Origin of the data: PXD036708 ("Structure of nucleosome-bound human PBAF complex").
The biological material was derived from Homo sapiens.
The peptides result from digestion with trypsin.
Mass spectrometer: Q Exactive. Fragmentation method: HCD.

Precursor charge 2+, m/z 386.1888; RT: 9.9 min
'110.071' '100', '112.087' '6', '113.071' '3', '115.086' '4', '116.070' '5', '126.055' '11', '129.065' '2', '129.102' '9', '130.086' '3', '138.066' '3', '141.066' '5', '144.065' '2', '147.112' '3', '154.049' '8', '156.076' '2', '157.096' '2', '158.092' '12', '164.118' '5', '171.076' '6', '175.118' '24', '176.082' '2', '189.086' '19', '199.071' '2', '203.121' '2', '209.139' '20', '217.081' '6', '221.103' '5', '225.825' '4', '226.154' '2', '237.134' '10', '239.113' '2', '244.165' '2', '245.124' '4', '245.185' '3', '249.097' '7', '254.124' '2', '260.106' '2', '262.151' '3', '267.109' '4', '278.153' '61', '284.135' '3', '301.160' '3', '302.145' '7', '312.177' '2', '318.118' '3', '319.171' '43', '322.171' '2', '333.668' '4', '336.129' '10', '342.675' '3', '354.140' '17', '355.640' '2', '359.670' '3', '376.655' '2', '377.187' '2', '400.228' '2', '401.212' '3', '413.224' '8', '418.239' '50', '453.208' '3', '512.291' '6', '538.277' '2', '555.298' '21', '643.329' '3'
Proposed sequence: SEHVGSR
Match probability: 99%
Elemental formula: C30H50N12O12
Error: -5.3 ppm
Matched intensity: 80%
Bonds covered: 6 of 6
Specificity: one end was not made by the enzyme
Order not fixed by the main ion series: none
Fragment assignments: 110.07: immonium H; 278.15: y5²⁺; 418.24: y4; 319.17: y3; 175.12: y1; 555.30: y5; 209.14: internal-HV-CO; 189.09: a2; 354.14: b3; 158.09: y1-NH3; 237.13: internal-HV; 336.13: b3-H2O; 129.10: internal-VG-CO; 302.15: y3-NH3; 249.10: internal-EH-H2O; 112.09: immonium R-NH3; 217.08: b2; 333.67: y6-H2O²⁺; 267.11: internal-EH; 245.12: y2-NH3; 342.68: y6²⁺; 262.15: y2; 453.21: b4; 401.21: y4-NH3; 301.16: y3-H2O; 400.23: y4-H2O; 377.19: prec-H2O²⁺; 157.10: internal-VG; 239.11: internal-EH-CO; 199.07: b2-H2O; 538.28: y5-NH3